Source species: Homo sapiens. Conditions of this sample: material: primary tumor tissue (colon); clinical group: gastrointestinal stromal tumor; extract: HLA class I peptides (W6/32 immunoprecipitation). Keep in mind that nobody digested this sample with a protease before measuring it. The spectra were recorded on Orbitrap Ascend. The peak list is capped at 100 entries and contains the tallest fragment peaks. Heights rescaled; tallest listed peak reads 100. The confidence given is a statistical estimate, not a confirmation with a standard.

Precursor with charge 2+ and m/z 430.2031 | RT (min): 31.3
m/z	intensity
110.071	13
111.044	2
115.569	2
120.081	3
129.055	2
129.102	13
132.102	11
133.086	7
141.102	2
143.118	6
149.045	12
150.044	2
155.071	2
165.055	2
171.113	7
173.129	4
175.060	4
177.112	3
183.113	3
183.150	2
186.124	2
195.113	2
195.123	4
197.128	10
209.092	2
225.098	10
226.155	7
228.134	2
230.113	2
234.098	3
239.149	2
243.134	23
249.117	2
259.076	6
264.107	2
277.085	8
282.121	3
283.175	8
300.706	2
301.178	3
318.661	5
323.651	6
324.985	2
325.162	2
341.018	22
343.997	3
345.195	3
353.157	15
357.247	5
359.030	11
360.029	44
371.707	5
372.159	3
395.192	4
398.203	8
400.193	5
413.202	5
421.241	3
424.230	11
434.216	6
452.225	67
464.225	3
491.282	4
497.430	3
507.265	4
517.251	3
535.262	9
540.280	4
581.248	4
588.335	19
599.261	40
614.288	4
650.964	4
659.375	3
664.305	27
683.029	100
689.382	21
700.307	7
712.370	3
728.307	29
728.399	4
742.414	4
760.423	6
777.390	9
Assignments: y1 132.102; b2 225.098; b3 282.121; b4 353.157; b5 452.225; b6 599.261; b7 728.307; y2-H2O 243.134; b3-H2O 264.107; b5-H2O 434.216; b6-CH4SO 535.262; b6-H2O 581.248; b7-CH4SO 664.305; a4 325.162; a5 424.230; a7 700.307; prec-CH4SO^2 398.203; internal-GAV 228.134; immonium H 110.071
Rank 1: HSGAVM(ox)EL 0.99
Mods: oxidation on M6
Molecular formula: C35H58N10O13S
Theoretical neutral mass: 858.3906 Da
Explained intensity: 38%
Backbone bonds with an ion: 6 of 7
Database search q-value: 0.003
Measured neutral mass: 858.392 Da
Order not shown by the fragments: H1-S2